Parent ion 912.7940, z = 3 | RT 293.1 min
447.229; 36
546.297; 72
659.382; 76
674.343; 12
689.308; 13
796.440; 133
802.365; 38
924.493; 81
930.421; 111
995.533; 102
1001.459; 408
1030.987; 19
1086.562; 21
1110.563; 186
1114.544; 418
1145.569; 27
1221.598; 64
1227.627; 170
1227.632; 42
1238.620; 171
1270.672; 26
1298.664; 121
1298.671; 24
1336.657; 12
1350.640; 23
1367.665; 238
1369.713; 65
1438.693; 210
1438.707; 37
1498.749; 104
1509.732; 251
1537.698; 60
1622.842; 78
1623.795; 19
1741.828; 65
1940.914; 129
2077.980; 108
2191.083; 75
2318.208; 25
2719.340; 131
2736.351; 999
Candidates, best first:
#1 (+42.01)-SSSDRGGIQALLAAEQDAQHIVSNAR | confident, 99%
Modifications: acetylation on the N-terminus | Calculated mass: 2735.3587 Da | Precursor mass error: +0.5 ppm | Protein: V-type proton ATPase subunit G (LOC112286351, A9RRP0) | Order taken from the database: S1-D4, R5-I8, S23-R26
Matched peaks:
447.229,y4
546.297,y5
659.382,y6
796.440,y7
924.493,y8
995.533,y9
1110.563,y10
1238.620,y11
1367.665,y12
1438.707,y13
1509.732,y14
1622.842,y15
2318.208,y22
802.365,b8
930.421,b9
1001.459,b10
1114.544,b11
1227.632,b12
1298.671,b13
1369.713,b14
1498.749,b15
1741.828,b17
1940.914,b19
2077.980,b20
2191.083,b21
1145.569,b22^2
1221.598,y11-NH3
1350.640,y12-NH3
1030.987,b20-NH3^2
1270.672,a13
2736.351,precursor

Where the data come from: The sample originates from Physcomitrium patens. Protein digestion was performed with trypsin. Spectra from LTQ Orbitrap Velos.